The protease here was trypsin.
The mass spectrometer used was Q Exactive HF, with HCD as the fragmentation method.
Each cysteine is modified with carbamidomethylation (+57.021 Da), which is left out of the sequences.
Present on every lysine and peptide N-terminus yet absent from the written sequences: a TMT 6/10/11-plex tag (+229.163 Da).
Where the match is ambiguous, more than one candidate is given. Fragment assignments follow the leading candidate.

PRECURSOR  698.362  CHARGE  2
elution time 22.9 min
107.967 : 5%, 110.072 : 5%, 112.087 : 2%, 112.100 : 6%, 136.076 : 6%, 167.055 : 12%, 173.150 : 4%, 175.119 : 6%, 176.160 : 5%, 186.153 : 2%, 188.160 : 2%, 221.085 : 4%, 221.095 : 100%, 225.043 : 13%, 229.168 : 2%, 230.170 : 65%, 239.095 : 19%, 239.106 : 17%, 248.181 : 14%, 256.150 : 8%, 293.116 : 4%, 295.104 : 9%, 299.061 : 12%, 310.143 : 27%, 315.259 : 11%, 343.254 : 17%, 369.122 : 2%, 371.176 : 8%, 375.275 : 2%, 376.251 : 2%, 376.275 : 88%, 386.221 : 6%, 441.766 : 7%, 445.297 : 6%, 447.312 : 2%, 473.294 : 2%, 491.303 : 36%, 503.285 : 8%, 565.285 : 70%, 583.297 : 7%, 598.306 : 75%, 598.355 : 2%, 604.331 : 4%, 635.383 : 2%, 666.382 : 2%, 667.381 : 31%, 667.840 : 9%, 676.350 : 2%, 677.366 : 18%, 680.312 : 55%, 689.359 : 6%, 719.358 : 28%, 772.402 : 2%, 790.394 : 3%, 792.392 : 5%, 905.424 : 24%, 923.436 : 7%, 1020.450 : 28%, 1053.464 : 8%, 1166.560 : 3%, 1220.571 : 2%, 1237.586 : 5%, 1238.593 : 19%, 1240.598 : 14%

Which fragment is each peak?
376.275 y1
491.303 y2
677.366 y4
792.392 y5
1053.464 y7
343.254 b1
503.285 b2
604.331 b3
719.358 b4
790.394 b5
905.424 b6
1020.450 b7
473.294 y2-H2O
315.259 a1
689.359 p-H2O^2
230.170 intact tag

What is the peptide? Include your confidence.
{"LCTDADN(deam)K": "99%"}